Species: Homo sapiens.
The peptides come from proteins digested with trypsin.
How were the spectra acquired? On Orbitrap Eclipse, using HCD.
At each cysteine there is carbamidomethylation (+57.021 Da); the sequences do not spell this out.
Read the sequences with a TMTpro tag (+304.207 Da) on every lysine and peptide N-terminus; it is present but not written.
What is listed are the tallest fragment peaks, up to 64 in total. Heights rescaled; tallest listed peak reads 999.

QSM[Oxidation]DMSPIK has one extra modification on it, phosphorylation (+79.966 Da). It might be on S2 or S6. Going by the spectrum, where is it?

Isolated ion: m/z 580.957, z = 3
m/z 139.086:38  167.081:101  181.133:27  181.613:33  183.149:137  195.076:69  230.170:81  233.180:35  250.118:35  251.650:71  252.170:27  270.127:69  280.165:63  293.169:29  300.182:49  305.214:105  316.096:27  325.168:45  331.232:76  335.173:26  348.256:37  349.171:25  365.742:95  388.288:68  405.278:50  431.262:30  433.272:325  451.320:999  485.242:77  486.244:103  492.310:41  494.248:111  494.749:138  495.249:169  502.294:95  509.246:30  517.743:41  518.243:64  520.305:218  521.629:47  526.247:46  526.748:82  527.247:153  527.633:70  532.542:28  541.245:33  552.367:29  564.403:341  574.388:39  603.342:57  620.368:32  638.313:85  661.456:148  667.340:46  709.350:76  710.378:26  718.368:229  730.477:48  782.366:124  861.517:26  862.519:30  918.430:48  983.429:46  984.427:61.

Ion(s) b2+ at 520.305, b3+ at 667.340 and b4+ at 782.366: match for S6, no match for S2. The modification is placed on S6, which gives QSM[Oxidation]DMS[Phospho]PIK.

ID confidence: near certain
Fragment assignments:
- 451.320: y1+
- 564.403: y2+
- 661.456: y3+
- 331.232: y3++
- 433.272: b1+
- 520.305: b2+
- 667.340: b3+
- 782.366: b4+
- 730.477: y4-H3PO4+
- 365.742: y4-H3PO4++
- 861.517: y5-H3PO4+
- 431.262: y5-H3PO4++
- 502.294: b2-H2O+
- 603.342: b3-CH4SO+
- 718.368: b4-CH4SO+
- 405.278: a1+
- 492.310: a2+
- 305.214: whole tag